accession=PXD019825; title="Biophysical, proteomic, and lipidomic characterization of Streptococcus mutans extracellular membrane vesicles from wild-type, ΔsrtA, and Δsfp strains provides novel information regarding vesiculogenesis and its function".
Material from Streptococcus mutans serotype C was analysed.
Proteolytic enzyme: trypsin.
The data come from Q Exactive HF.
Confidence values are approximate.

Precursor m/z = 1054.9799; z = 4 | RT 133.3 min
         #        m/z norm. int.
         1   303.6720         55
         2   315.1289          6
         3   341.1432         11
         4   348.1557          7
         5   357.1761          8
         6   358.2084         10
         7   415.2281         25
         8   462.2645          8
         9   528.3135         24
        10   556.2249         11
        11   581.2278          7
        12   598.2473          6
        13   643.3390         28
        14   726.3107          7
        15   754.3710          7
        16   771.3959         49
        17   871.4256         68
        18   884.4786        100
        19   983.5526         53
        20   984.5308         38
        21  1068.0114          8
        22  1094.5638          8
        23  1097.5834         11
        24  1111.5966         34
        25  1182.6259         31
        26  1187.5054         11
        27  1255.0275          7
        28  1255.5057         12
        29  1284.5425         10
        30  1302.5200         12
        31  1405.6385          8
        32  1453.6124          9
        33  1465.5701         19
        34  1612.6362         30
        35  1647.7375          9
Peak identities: y3 +NPK at 358.2084; y4 +G at 415.2281; y5 +L at 528.3135; y6 +D at 643.3390; y7 +Q at 771.3959; y8 +I at 884.4786; y9 +V at 983.5526; y10 +Q at 1111.5966; y11 +A at 1182.6259; b10 at 1187.5054; b11 +D at 1302.5200; b12 +Y at 1465.5701; b13 +F at 1612.6362; b20²⁺ at 1255.0275; b24²⁺ at 1453.6124; y7-NH3 at 754.3710; y10-NH3 at 1094.5638; b11-H2O at 1284.5425; int. NEA at 315.1289; int. PEN at 341.1432; int. IQD at 357.1761
Interpretation: LPHTDYEEAMDYFKEYFEEAGPENEAQVIQDLGNPK (prob. 90%)
Chemical formula: C188H270N44O65S
Monoisotopic mass: 4215.8895 Da
Mass error: +0.2 ppm
Cleavages seen: 15 of 35
From protein: DUF1700 domain-containing protein (IGS65_000255, A0AAX1K2G3)
Protein positions: 17-52
Neutral mass: 4215.890 Da